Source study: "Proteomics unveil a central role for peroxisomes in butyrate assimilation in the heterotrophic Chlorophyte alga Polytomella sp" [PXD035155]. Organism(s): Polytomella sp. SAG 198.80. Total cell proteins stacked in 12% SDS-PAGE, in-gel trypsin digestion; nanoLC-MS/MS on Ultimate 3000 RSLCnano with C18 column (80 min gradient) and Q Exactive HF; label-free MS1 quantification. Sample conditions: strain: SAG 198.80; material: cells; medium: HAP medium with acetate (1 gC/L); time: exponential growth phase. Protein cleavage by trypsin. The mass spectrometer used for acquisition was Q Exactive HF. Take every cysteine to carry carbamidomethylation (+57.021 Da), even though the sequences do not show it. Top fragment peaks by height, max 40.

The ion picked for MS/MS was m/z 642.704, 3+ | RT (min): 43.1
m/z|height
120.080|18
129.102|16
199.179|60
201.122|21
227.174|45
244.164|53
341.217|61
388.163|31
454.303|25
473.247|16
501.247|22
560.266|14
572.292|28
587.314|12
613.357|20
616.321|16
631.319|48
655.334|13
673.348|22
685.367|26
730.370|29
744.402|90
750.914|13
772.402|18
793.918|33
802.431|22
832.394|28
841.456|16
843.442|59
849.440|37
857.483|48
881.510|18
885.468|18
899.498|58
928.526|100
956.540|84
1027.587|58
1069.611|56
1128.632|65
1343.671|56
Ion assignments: y1-18 129.102, a2 199.179, int(LS) 201.122, b2 227.174, y2 244.164, int(LCN) 388.163, int(ILCN) 501.247, y5 631.319, y6 744.402, y15(2+) 793.918, y16-18(2+) 841.456, y7 857.483, b9-18 881.510, y8 928.526, y9 1027.587, b11 1069.611, y10 1128.632
Peptide: LLLSAGDKTVAILCNIPK, probability 0.99
Molecular formula: C86H152N22O25S
Bonds covered: 9 of 17
Protein match: Uncharacterized protein (PPAR00522_LOCUS3456, A0A7S0UNC4)
Order not fixed by the main ion series: S4-K8, C14-I16, P17-K18